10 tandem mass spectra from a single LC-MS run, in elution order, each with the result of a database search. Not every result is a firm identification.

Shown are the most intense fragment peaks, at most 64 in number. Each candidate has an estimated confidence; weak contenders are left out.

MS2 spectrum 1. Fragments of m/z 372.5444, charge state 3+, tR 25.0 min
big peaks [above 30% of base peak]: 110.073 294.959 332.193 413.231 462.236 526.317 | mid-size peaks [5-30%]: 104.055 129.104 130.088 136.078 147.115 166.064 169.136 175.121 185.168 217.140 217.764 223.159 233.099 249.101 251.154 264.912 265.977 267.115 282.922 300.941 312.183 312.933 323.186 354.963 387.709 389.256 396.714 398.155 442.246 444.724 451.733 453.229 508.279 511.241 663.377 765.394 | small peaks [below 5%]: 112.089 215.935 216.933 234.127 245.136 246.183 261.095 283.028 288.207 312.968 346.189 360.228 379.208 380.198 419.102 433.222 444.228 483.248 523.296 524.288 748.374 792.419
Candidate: VIHQNYNVK isolated at M+1 0.90
Formula: C50H79N15O14; Explained intensity: 16%; Residues whose order the peaks leave open: Q4-N5
What each peak is: 110.07 is immonium H | 451.73 is y7++ | 129.10 is y1-H2O | 147.12 is y1 | 136.08 is immonium Y | 508.28 is y8++ | 130.09 is y1-NH3 | 765.39 is y6 | 185.17 is a2 | 246.18 is y2 | 748.37 is y6-NH3 | 360.23 is y3 | 523.30 is y4

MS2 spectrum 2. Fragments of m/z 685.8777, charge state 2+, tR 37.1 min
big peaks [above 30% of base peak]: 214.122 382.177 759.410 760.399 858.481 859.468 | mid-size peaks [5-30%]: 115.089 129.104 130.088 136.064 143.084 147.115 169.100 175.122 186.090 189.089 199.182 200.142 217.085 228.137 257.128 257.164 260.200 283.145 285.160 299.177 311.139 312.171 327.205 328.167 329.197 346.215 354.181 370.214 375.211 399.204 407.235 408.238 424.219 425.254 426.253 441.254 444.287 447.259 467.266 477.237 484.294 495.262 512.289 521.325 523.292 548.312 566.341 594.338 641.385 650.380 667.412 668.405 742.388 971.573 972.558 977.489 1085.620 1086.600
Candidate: AAAANIVPN(+0.98)TTGAAK 0.90
Formula: C58H99N17O21; Explained intensity: 57%; Residues whose order the peaks leave open: P8-N9, G12-A14
What each peak is: 760.40 is y8 | 859.47 is y9 | 214.12 is b3 | 382.18 is b5-NH3 | 512.29 is b6 | 143.08 is b2 | 495.26 is b6-NH3 | 1086.60 is y11 | 399.20 is b5 | 129.10 is y1-H2O | 217.09 is internal N(+0.98)T | 972.56 is y10 | 285.16 is b4 | 147.12 is y1 | 257.13 is internal AAN | 370.21 is internal AANI | 299.18 is internal ANI | 548.31 is y6 | 115.09 is a2 | 257.16 is a4 | 186.09 is internal AN | 228.14 is internal NI | 328.17 is internal AAAN | 189.09 is internal N(+0.98)T-CO | 484.29 is a6 | 346.22 is y4 | 447.26 is y5 | 200.14 is y2-H2O | 594.34 is b7-NH3 | 327.21 is internal NIV | 130.09 is y1-NH3 | 742.39 is y8-H2O

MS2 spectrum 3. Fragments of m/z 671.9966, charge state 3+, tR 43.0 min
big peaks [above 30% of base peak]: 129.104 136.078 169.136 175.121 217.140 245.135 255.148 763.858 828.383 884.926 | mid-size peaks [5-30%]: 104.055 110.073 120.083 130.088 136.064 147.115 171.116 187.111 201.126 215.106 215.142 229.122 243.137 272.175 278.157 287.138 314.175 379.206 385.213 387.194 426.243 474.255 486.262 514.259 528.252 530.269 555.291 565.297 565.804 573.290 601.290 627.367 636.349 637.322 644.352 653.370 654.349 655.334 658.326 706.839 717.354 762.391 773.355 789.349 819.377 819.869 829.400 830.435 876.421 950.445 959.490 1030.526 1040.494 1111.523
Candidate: IMLENGAENYRVEDTMK isolated at M+1 0.99
Formula: C84H137N23O30S2; Explained intensity: 48%; Residues whose order the peaks leave open: A7-D14
What each peak is: 217.14 is a2 | 884.93 is y15++ | 245.14 is b2 | 828.38 is y14++ | 763.86 is y13++ | 129.10 is y1-H2O | 136.08 is immonium Y | 147.12 is y1 | 950.45 is y16++ | 658.33 is b6 | 379.21 is y3 | 215.14 is internal LE-CO | 243.14 is internal LE | 706.84 is y12++ | 130.09 is y1-NH3 | 819.87 is y14-NH3++ | 104.06 is immonium M | 201.13 is internal VE-CO | 229.12 is internal VE | 819.38 is y14-H2O++ | 278.16 is y2

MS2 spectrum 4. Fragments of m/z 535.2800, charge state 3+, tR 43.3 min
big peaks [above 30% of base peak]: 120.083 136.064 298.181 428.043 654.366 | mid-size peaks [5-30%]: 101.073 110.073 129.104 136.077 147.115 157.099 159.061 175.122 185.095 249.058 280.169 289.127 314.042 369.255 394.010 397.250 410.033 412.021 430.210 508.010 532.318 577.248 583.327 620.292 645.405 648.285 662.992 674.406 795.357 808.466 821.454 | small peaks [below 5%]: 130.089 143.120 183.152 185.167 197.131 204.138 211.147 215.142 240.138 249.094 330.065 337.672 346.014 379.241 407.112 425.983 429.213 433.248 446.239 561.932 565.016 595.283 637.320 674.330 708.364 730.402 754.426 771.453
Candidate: RSDAM(+15.99)AFYLVNTAK isolated at M+1 0.99
Formula: C70H111N19O22S; Explained intensity: 24%; Residues whose order the peaks leave open: R1-A4, N11-A13
What each peak is: 120.08 is immonium F | 136.08 is immonium Y | 648.29 is b6 | 129.10 is y1-H2O | 808.47 is y7 | 430.21 is b4 | 645.41 is y6 | 577.25 is b5 | 147.12 is y1 | 289.13 is b5++ | 532.32 is y5 | 795.36 is b7 | 620.29 is a6 | 433.25 is y4 | 130.09 is y1-NH3

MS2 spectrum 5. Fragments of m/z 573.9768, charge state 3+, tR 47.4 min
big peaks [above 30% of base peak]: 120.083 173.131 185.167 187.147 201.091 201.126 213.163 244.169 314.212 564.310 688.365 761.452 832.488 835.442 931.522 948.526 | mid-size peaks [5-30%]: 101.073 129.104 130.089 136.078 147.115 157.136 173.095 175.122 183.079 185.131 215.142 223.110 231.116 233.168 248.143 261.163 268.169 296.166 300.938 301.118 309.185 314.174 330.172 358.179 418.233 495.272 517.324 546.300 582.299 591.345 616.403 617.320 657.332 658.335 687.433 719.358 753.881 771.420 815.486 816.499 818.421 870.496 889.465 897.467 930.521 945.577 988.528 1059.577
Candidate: LVADNFAVAVHYASNK isolated at M+1 0.99
Formula: C78H119N21O23; Explained intensity: 21%; Residues whose order the peaks leave open: L1-V2, A3-F6, Y12-S14
What each peak is: 185.17 is a2 | 120.08 is immonium F | 213.16 is b2 | 129.10 is y1-H2O | 889.47 is y8 | 147.12 is y1 | 988.53 is y9 | 136.08 is immonium Y | 753.88 is y14++ | 261.16 is y2 | 719.36 is y6 | 1059.58 is y10 | 818.42 is y7 | 582.30 is y5 | 130.09 is y1-NH3

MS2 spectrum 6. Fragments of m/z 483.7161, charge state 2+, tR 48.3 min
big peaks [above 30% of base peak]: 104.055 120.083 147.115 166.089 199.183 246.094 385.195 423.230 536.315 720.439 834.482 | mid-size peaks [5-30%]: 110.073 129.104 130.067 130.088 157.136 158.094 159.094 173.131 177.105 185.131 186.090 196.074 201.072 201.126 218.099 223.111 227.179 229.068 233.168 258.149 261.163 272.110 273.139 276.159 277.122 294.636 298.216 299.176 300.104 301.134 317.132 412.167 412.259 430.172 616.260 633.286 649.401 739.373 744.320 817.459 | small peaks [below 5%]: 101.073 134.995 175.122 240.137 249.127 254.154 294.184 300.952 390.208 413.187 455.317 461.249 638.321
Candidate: HYEWQGF 0.70
What each peak is: 120.08 is immonium F | 166.09 is y1 | 301.13 is b2 | 223.11 is y2 | 110.07 is immonium H | 412.17 is b3-H2O | 273.14 is a2 | 616.26 is b4 | 159.09 is immonium W | 744.32 is b5 | 101.07 is immonium Q

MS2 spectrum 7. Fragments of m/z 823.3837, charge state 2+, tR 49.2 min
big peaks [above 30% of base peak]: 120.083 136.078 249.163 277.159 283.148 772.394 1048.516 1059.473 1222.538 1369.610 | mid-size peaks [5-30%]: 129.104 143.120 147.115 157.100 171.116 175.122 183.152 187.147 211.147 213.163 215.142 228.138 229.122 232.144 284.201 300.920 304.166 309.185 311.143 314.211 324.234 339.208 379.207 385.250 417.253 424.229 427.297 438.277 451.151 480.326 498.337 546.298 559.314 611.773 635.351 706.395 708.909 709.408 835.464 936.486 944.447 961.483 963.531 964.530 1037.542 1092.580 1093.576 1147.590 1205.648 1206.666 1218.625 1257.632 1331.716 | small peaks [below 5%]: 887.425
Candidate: IYFYN(+0.98)GDPEEIER 0.99
Formula: C75H104N16O26; Explained intensity: 60%; Residues whose order the peaks leave open: I1-Y2, P8-E9
What each peak is: 277.16 is b2 | 772.39 is y6 | 249.16 is a2 | 1059.47 is y9 | 136.08 is immonium Y | 1222.54 is y10 | 283.15 is internal YF-CO | 120.08 is immonium F | 1369.61 is y11 | 424.23 is b3 | 944.45 is y8 | 311.14 is internal YF | 175.12 is y1 | 611.77 is y10++ | 451.15 is internal YN(+0.98)GD | 417.25 is y3 | 546.30 is y4 | 304.17 is y2 | 887.43 is y7

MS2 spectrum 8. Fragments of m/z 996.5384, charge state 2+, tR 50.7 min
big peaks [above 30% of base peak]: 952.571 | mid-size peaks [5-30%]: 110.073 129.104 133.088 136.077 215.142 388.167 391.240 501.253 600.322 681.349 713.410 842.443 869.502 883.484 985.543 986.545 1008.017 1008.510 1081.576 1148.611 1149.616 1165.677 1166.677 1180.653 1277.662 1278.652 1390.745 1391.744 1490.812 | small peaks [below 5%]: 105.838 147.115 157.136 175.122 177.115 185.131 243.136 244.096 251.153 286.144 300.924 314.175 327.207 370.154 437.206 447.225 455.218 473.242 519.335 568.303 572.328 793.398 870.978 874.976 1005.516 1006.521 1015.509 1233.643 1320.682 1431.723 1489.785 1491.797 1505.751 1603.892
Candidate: SYHLVIEYPVQTINGEK isolated at M+2 0.99
Formula: C91H140N22O28; Explained intensity: 35%; Residues whose order the peaks leave open: S1-H3, P9-I13, N14-E16
What each peak is: 388.17 is b3 | 501.25 is b4 | 600.32 is b5 | 1391.74 is y12 isotope | 986.55 is y9 isotope | 985.54 is y9 | 110.07 is immonium H | 1149.62 is y10 isotope | 129.10 is y1-H2O | 1390.75 is y12 | 136.08 is immonium Y | 1277.66 is y11 | 842.44 is b7 | 713.41 is b6 | 1148.61 is y10 | 370.15 is b3-H2O | 147.12 is y1 | 572.33 is a5 | 1006.52 is b8 isotope | 1005.52 is b8 | 447.23 is y4

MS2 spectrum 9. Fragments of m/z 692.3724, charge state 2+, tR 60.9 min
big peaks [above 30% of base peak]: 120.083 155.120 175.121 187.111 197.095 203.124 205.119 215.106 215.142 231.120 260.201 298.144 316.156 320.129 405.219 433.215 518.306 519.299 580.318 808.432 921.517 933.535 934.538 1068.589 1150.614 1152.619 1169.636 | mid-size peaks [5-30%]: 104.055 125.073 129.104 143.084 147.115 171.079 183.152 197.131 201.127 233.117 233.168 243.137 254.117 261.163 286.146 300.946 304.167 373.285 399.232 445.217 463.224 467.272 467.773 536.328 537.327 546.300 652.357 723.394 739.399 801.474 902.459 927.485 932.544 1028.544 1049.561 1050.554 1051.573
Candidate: (+26.02)-TSTFLDIYIER 0.90
Explained intensity: 35%; Residues whose order the peaks leave open: T1-S2, D6-I7, Y8-I9
What each peak is: 808.43 is y6 | 120.08 is immonium F | 921.52 is y7 | 298.14 is b3-H2O | 1068.59 is y8 | 1169.64 is y9 | 215.11 is b2 | 187.11 is a2 | 175.12 is y1 | 316.16 is b3 | 197.10 is b2-H2O | 580.32 is y4 | 1152.62 is y9-NH3 | 445.22 is b4-H2O | 463.22 is b4 | 304.17 is y2

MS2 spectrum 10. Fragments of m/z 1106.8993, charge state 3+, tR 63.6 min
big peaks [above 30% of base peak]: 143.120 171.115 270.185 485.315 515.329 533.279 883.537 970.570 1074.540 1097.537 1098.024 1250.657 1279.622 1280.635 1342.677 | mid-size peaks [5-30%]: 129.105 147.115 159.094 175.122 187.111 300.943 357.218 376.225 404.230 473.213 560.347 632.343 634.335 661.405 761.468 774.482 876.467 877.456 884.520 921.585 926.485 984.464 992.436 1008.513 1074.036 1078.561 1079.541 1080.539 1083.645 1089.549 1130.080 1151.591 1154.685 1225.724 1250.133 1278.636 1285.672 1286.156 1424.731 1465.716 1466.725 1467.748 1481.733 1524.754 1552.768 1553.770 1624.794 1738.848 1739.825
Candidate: AVVSNYNANNDYLLHDYTSELFLTALTQK isolated at M+1 0.90
Formula: C149H225N37O49; Explained intensity: 26%; Residues whose order the peaks leave open: A1-V2, N5-Y6, N9-F22, L23-T24, A25-L26, T27-Q28
What each peak is: 171.12 is b2 | 143.12 is a2 | 1342.68 is y23++ | 270.19 is b3 | 376.23 is y3 | 1285.67 is y22++ | 129.11 is y1-H2O | 1524.75 is y26++ | 634.34 is b6 | 147.12 is y1 | 1250.13 is y21++ | 560.35 is y5 | 774.48 is y7 | 357.22 is b4

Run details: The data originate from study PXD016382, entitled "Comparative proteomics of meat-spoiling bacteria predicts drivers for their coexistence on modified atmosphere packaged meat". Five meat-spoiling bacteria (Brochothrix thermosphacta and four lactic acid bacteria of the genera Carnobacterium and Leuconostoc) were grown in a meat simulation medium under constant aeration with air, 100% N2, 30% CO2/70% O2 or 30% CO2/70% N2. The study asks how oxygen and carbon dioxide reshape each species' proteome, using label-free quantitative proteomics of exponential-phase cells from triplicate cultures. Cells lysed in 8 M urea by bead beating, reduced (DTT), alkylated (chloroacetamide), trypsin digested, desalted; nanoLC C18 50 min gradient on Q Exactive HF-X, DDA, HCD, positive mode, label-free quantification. The digestion used trypsin. The fragmentation method was HCD, and the measurements were made on Q Exactive HF-X.